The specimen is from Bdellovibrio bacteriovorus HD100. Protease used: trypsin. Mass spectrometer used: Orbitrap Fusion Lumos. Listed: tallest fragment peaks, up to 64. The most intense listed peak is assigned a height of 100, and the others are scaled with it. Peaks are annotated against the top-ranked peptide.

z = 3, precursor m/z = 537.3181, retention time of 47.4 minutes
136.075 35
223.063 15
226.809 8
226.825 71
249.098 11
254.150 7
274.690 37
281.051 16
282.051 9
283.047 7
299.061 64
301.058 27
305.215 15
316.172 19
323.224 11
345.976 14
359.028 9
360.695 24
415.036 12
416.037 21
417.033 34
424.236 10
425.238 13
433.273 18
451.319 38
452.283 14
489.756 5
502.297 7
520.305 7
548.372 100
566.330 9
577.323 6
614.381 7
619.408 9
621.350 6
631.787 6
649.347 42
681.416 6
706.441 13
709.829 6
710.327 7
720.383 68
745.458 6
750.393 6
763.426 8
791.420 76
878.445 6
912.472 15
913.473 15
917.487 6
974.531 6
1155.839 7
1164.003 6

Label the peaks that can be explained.
274.690 y2++; 305.215 tag ion; 433.273 b1+; 451.319 y1+; 502.297 b2-H2O+; 520.305 b2+; 548.372 y2+; 619.408 y3+; 621.350 a3+; 649.347 b3+; 706.441 y4+; 720.383 b4+; 763.426 a5+; 791.420 b5+

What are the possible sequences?
[TMTpro]-QSEAALSAPK[TMTpro]
Chance of being right: 0.99